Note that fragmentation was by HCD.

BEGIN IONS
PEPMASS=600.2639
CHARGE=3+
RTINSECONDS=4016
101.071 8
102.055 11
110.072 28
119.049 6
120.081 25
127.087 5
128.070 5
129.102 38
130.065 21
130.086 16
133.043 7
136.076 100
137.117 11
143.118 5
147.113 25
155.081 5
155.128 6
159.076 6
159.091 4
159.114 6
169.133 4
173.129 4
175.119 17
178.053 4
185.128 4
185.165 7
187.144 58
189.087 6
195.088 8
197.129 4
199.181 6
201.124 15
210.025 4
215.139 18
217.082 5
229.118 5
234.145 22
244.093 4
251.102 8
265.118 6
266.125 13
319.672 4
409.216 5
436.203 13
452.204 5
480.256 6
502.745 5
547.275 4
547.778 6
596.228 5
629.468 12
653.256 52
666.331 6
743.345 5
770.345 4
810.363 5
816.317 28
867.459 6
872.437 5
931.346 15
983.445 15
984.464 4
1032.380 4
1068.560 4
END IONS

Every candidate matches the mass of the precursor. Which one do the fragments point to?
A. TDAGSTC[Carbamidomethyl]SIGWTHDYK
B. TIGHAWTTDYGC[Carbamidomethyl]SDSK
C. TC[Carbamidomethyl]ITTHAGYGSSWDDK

B: TIGHAWTTDYGC[Carbamidomethyl]SDSK. Count of matched b and y ions: 2 for A, 13 for B and 2 for C.

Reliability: high, 99%
Annotation:
| m/z | ion |
|---|---|
| 110.072 | imm H |
| 129.102 | y(1)-H2O+ |
| 130.086 | y(1)-NH3+ |
| 133.043 | imm C(cam) |
| 136.076 | imm Y |
| 147.113 | y(1)+ |
| 159.091 | imm W |
| 187.144 | a(2)+ |
| 189.087 | internal TD-CO |
| 195.088 | internal GH |
| 197.129 | b(2)-H2O+ |
| 215.139 | b(2)+ |
| 217.082 | internal TD |
| 234.145 | y(2)+ |
| 266.125 | internal GHA |
| 409.216 | b(4)+ |
| 436.203 | y(4)+ |
| 452.204 | internal GHAW |
| 480.256 | b(5)+ |
| 596.228 | y(5)+ |
| 653.256 | y(6)+ |
| 666.331 | b(6)+ |
| 816.317 | y(7)+ |
| 931.346 | y(8)+ |
| 983.445 | b(9)+ |
| 1032.380 | y(9)+ |